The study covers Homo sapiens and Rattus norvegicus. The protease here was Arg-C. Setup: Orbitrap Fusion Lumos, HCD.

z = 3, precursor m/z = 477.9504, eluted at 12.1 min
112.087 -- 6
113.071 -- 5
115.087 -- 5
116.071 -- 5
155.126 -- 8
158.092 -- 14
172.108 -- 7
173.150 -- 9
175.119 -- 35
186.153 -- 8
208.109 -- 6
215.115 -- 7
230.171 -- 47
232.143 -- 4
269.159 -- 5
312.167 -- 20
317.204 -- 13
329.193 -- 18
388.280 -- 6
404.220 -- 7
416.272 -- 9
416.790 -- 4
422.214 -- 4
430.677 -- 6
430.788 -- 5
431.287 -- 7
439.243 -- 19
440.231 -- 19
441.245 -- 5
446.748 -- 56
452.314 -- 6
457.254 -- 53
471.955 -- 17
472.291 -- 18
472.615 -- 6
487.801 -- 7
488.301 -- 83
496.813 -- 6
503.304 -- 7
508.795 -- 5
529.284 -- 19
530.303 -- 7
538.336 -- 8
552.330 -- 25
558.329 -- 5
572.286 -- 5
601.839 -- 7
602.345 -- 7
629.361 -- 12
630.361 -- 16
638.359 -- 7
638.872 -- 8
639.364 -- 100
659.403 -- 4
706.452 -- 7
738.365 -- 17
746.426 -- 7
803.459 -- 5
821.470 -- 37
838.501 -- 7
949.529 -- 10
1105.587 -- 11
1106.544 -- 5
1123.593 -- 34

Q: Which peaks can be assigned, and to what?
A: 175.119: y1+ +R, 232.143: y2+ +G, 329.193: y3+ +P, 457.254: y4+ +Q, 572.286: y5+ +D, 508.795: y7++ +SK[+229.1629], 558.329: y8++ +V, 317.204: b1+ +[+229.1629]-S, 416.272: b2+ +V, 503.304: b3+ +S, 430.788: b4++ +K[+229.1629], 488.301: b5++ +D, 552.330: b6++ +Q, 629.361: b8++ +PG, 158.092: y1-NH3+, 215.115: y2-NH3+, 312.167: y3-NH3+, 439.243: y4-H2O+, 440.231: y4-NH3+, 388.280: a2+, 471.955: prec-H2O+++, 112.087: imm(R-NH3), 230.171: intact tag, 472.291: prec-H2O+++ 13C

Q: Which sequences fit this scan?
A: [+229.1629]-SVSK[+229.1629]DQPGR - 0.99